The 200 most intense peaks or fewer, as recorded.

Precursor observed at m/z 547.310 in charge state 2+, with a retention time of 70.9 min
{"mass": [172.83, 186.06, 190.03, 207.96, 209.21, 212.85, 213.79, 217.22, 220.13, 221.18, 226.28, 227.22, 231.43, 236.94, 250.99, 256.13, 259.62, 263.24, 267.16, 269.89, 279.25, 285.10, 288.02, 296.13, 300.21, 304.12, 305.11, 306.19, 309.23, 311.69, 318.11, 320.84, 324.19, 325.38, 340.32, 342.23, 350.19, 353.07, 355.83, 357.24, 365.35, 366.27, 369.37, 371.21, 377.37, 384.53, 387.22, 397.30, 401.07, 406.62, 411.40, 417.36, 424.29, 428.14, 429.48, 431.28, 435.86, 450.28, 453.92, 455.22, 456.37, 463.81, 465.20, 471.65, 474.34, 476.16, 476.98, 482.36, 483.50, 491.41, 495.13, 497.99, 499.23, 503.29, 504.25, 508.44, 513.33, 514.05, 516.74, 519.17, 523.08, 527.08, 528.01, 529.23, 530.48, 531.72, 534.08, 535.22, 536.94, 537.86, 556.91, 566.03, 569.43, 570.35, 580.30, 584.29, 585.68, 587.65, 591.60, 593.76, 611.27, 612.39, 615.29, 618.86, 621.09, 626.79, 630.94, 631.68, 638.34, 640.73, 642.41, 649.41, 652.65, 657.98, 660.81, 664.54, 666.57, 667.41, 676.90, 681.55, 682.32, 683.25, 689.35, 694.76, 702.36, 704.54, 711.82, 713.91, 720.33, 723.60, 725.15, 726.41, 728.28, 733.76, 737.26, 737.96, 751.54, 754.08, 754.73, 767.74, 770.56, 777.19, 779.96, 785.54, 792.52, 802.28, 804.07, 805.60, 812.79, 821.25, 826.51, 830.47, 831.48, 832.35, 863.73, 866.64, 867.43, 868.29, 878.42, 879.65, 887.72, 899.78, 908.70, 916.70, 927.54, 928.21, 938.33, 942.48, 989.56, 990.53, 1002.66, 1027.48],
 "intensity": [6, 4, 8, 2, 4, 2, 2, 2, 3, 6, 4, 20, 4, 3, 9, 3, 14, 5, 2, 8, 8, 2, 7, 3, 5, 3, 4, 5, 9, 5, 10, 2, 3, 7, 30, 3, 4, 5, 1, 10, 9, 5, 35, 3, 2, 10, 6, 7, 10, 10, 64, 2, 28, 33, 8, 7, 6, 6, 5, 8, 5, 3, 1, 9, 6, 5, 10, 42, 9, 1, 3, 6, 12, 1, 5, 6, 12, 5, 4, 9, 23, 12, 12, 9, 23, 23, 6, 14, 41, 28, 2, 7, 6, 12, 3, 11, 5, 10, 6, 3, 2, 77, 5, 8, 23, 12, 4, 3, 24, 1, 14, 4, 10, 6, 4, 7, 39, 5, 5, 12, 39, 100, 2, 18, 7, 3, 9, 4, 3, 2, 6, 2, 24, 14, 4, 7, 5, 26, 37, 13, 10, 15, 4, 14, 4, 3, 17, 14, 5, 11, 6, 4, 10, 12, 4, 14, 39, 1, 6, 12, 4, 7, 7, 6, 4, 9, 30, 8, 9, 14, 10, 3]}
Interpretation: ARALEAAALAH [confident, 99%]
Mods: none; Formula: C47H80N16O14; Calculated mass: 1092.6040 Da; Matched intensity: 24%; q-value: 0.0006; Protein match: MAP kinase-activated protein kinase 2 (MAPKAPK2, P49137); Protein positions: 390-400
Assigned peaks: b7 at 683.25; b6 at 612.39; y4 at 411.40; y5 at 482.36; b9 at 867.43; y7 at 682.32; y3 at 340.32; y2 at 227.22; y9 at 866.64; y5 M+1 at 483.50; b9 M+1 at 868.29

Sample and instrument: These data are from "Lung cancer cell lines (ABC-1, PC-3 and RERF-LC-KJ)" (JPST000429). The biological material was derived from Homo sapiens. Sample conditions: strain: ABC-1; material: cells; health: lung adenocarcinoma. Peptides were generated by digestion with trypsin. Instrument: LTQ Orbitrap; fragmentation: CID. Expect fragment mass errors of up to 0.5 m/z.